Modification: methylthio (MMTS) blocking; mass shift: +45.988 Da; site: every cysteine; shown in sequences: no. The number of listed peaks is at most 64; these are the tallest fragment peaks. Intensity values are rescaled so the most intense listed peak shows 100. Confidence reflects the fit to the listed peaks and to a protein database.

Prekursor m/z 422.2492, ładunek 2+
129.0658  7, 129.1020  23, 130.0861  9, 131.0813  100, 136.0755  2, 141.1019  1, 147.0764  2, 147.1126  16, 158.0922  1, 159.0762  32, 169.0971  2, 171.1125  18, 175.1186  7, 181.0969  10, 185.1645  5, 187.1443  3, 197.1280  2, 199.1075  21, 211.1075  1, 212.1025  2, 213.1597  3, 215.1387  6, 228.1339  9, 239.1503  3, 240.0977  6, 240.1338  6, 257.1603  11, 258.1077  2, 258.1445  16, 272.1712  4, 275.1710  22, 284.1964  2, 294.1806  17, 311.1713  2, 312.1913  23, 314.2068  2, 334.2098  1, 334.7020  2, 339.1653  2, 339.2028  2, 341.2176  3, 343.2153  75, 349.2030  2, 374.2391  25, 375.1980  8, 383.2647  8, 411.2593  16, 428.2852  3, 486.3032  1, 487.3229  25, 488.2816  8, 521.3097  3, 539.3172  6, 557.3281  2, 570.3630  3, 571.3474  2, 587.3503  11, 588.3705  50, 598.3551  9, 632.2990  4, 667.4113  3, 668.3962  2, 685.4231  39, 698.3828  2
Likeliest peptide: SAPTIVQK (confidence 0.99)
Mods: none
Theoretical neutral mass: 842.4862 Da
Matched intensity: 85%
Bonds covered: 6 of 7
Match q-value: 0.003
Specificity: one end was not made by the enzyme
Order taken from the database: S1-A2
Ions assigned:
mz,ion
147.11,y1
275.17,y2
374.24,y3
487.32,y4
588.37,y5
685.42,y6
343.22,y6++
159.08,b2
129.10,y1-H2O
130.09,y1-NH3
257.16,y2-H2O
258.14,y2-NH3
570.36,y5-H2O
571.35,y5-NH3
667.41,y6-H2O
668.40,y6-NH3
334.21,y6-H2O++
334.70,y6-NH3++
339.17,b4-H2O
131.08,a2
228.13,a3
141.10,internal AP-CO
169.10,internal AP
171.11,internal PT-CO
181.10,internal PT-H2O
185.16,internal IV-CO
187.14,internal TI-CO
197.13,internal TI-H2O
199.11,internal PT
213.16,internal IV
215.14,internal TI
294.18,internal PTI-H2O
312.19,internal PTI
314.21,internal TIV
341.22,internal IVQ
411.26,internal PTIV
539.32,internal PTIVQ

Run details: The biological material was derived from Marchantia polymorpha. Enzyme used for proteolysis: trypsin. Peptides were fragmented with HCD and the spectra were recorded on Orbitrap Exploris 480.